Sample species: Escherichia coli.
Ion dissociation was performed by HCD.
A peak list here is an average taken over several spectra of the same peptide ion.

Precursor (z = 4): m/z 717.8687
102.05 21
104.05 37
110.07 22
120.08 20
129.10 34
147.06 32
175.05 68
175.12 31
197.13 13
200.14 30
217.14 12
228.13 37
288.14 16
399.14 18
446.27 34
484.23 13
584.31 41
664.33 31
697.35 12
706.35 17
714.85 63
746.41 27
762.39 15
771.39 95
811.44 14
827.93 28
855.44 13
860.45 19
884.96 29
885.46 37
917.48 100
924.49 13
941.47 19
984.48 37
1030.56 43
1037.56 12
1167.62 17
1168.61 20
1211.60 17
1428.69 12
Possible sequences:
  MLNKPVEELN[+45.9877]IITC[+57.0215]HLGNGGSVSAIR [high, 99%]
Chemical formula: C121H206N36O38S3
Theoretical neutral mass: 2867.4456 Da
Cleavages seen: 13 of 25
Organism: Escherichia coli
Stretches of unproven order: M1-P5, V6-E8, L9-N10, G19-V22, S23-I25
Explained peaks: imm(E) (102.05); imm(M) (104.05); imm(H) (110.07); y1 (175.12); int PV (197.13); int LN-CO (200.14); a2 (217.14); int LN (228.13); int TC[+57.0215]H (399.14); y4 (446.27); b5 (584.31); b11(2+) (664.33); y14-NH3(2+) (706.35); y14(2+) (714.85); y8 (746.41); y21(3+) (762.39); b13(2+) (771.39); y16(2+) (827.93); y9 (860.45); y10 (917.48); b8 (941.47); y11 (1030.56); y12 (1167.62); y12 13C (1168.61); y14 (1428.69)